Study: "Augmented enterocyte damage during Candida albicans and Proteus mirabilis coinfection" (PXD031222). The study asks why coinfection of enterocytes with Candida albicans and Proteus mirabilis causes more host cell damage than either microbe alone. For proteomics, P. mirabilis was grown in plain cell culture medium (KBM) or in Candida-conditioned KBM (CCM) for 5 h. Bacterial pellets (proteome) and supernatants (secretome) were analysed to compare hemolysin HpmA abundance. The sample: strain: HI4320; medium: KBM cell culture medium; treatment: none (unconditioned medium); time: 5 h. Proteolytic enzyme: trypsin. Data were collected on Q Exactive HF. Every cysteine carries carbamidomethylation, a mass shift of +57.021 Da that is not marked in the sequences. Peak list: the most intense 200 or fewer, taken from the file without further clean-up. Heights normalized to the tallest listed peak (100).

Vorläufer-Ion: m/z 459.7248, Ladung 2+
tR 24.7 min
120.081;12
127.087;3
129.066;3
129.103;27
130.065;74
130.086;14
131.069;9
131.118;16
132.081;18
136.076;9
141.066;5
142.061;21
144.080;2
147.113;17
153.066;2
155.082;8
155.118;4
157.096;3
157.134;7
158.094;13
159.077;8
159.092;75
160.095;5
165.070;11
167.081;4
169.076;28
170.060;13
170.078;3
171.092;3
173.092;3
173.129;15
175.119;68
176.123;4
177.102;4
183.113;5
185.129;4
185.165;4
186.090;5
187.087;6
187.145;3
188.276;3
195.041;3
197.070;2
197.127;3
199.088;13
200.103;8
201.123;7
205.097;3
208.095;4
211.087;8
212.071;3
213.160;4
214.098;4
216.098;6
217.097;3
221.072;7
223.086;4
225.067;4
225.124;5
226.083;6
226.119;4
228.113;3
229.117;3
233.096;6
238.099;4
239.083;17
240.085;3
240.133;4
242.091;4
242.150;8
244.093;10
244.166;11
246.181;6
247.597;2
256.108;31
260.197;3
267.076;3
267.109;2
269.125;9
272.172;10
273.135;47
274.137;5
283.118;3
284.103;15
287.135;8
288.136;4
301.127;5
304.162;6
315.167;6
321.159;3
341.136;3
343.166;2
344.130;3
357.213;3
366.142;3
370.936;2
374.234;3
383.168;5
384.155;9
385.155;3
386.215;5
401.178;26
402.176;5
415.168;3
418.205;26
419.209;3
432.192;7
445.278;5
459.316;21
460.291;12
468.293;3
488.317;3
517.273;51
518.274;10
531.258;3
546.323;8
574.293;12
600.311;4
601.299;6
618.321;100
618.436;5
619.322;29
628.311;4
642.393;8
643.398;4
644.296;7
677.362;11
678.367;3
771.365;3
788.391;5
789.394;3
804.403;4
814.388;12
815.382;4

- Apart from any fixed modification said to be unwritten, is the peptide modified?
  No, none.

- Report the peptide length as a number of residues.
  It has 7 residues.

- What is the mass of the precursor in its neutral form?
  By the relation M = (m/z − 1.00728) × 2, M is 917.435 Da.

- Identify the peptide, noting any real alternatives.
  NWTVNER
Conf.: 99%
Not ruled out: n/a

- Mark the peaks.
  618.32  y(5)
159.09  imm. W
175.12  y(1)
517.27  y(4)
273.14  a(2)
619.32  y(5) 13C
418.21  y(3)
401.18  y(3)-NH3
284.10  b(2)-NH3
158.09  y(1)-NH3
518.27  y(4) 13C
287.14  y(2)-NH3
304.16  y(2)
315.17  internal TVN
601.30  y(5)-NH3
160.10  imm. W 13C
274.14  a(2) 13C
402.18  b(3)
301.13  b(2)
176.12  y(1) 13C
600.31  y(5)-H2O
804.40  y(6)
419.21  y(3) 13C
283.12  b(2)-H2O

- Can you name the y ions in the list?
  y1, y2, y3, y4, y5 and y6.